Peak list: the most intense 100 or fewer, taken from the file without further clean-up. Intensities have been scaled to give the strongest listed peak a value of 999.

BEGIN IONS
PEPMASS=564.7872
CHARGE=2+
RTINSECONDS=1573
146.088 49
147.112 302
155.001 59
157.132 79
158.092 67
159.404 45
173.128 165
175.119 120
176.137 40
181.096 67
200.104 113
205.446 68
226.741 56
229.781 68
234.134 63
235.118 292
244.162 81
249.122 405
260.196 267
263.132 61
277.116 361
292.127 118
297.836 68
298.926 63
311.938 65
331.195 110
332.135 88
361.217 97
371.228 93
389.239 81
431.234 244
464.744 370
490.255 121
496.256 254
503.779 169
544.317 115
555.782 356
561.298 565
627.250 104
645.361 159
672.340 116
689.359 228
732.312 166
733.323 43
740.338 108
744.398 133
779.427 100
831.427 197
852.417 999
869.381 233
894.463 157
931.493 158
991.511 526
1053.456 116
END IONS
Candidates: {"HPDNYIEIK": "firm, 99%"}
Modified residues: none | Calculated monoisotopic mass: 1127.5611 Da | Backbone bonds with an ion: 7 of 8 | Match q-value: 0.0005 | Order not shown by the fragments: N4-Y5
What each peak is:
y1	147.112
b2	235.118
y2	260.196
b3-H2O	332.135
y3-H2O	371.228
y3	389.239
y8^2	496.256
precursor-H2O^2	555.782
b5	627.250
b6	740.338
y6	779.427
b7	869.381
y7	894.463
y8	991.511
Another precursor seems to contribute: FEYQAEVSR/2 at m/z 564.77, with y1 175.119, b2 277.116, y3 361.217, y5 561.298, y6 689.359, y7 852.417

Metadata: Sample from Arabidopsis thaliana. Sample details: strain: PSB-D cell culture; material: cell suspension culture cells. Proteins were digested with trypsin. Instrument = Q Exactive.